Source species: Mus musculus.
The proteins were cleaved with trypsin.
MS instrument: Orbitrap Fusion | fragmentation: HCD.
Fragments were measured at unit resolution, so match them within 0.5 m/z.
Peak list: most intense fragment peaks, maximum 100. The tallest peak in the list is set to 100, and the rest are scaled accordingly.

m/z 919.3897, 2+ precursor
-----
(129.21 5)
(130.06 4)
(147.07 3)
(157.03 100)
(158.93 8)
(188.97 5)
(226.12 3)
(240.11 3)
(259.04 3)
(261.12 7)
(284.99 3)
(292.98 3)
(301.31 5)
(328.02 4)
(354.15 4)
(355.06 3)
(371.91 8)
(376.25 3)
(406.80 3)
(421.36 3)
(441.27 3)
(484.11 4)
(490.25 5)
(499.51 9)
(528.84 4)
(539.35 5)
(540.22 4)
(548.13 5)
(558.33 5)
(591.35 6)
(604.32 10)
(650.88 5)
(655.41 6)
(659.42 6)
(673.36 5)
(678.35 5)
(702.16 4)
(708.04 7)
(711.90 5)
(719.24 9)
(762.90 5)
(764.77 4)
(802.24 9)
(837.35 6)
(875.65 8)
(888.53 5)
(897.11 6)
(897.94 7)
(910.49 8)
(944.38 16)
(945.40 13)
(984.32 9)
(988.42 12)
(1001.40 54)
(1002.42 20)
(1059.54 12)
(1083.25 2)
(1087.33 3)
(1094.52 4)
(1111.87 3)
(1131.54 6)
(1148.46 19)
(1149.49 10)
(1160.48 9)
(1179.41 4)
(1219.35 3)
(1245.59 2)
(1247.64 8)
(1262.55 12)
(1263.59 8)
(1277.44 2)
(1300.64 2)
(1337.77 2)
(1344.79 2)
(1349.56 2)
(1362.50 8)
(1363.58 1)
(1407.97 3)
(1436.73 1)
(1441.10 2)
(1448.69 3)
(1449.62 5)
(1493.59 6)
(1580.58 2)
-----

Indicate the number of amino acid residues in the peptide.
Number of residues: 17.

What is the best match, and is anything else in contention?
STGGSWNFGPQDNNDNK (0.99)

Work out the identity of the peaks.
147.07: y_1
261.12: y_2
376.25: y_3
490.25: y_4
604.32: y_5
719.24: y_6
944.38: y_8
1001.40: y_9
1148.46: y_10
1262.55: y_11
1448.69: y_12
875.65: y_16 2+
188.97: b_2
837.35: b_8
702.16: y_6-NH3
984.32: y_9-NH3
1131.54: y_10-NH3
284.99: b_4-H2O
558.33: b_6-H2O
673.36: b_7-NH3
548.13: a_6
910.49: prec-H2O 2+
158.93: imm(W)
1002.42: y_9 M+1
1149.49: y_10 M+1
1263.59: y_11 M+1

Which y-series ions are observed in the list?
y1, y2, y3, y4, y5, y6, y8, y9, y10, y11, y12 and y16.

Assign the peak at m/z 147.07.
Ion y_1 is the peak at m/z 147.07: the last residue (K), charge 1+.

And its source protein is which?
Trinucleotide repeat-containing gene 6B protein (Tnrc6b, Q8BKI2), residues 516 to 532.

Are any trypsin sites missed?
The peptide contains none.